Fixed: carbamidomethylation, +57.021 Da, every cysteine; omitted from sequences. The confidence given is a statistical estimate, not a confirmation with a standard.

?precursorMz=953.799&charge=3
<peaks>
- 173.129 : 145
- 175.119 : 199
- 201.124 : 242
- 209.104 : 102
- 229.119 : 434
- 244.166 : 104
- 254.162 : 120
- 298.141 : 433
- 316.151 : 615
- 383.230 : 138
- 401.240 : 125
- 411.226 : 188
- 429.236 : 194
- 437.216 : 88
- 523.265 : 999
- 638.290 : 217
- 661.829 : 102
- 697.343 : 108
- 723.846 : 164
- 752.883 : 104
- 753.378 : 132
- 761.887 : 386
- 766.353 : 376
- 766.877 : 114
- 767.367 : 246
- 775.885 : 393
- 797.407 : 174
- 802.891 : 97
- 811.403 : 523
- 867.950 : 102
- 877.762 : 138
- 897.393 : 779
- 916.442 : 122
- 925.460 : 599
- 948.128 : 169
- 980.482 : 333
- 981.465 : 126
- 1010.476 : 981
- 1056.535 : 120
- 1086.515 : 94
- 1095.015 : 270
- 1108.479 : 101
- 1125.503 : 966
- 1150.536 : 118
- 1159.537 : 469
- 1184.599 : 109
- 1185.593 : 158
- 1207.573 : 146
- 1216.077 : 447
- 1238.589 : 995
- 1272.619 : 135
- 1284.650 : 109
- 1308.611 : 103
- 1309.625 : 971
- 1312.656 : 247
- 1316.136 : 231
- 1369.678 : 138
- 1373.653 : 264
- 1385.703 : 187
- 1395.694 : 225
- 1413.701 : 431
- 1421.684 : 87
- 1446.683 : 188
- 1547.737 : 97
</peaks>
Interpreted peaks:
mz,ion
175.119,y1
523.265,y4
638.290,y5
766.353,y6
897.393,y7
1010.476,y8
1125.503,y9
1238.589,y10
1309.625,y11
1446.683,y12
723.846,y12 2+
1547.737,y13
980.482,y16 2+
1095.015,y18 2+
1159.537,y19 2+
1216.077,y20 2+
1272.619,y21 2+
1316.136,y22 2+
877.762,y22 3+
1373.653,y23 2+
229.119,b2
316.151,b3
429.236,b4
1056.535,b9
1184.599,b10
1312.656,b11
1413.701,b12
775.885,b13 2+
811.403,b14 2+
867.950,b15 2+
925.460,b16 2+
1108.479,y9-NH3
1150.536,y19-H2O 2+
1207.573,y20-NH3 2+
298.141,b3-H2O
411.226,b4-H2O
1395.694,b12-H2O
766.877,b13-H2O 2+
767.367,b13-NH3 2+
802.891,b14-NH3 2+
201.124,a2
401.240,a4
1385.703,a12
948.128,parent-NH3 3+
209.104,HA internal
437.216,HALD internal
1185.593,b10 iso1
ID: IDSLLENDRQQTHALDIMQDSFNR (prob. 99%)
Matched intensity: 87% | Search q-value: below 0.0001 | Protein: Clusterin (CLU, A0A6J2DAG9) | Position in protein: 158-181

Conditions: The biological source of the sample is Zalophus californianus. Sample details: material: cerebrospinal fluid; setting: stranded animals in rehabilitation, collected post-mortem. Proteolysis was carried out with trypsin. The experiment used Orbitrap Fusion Lumos as its mass spectrometer.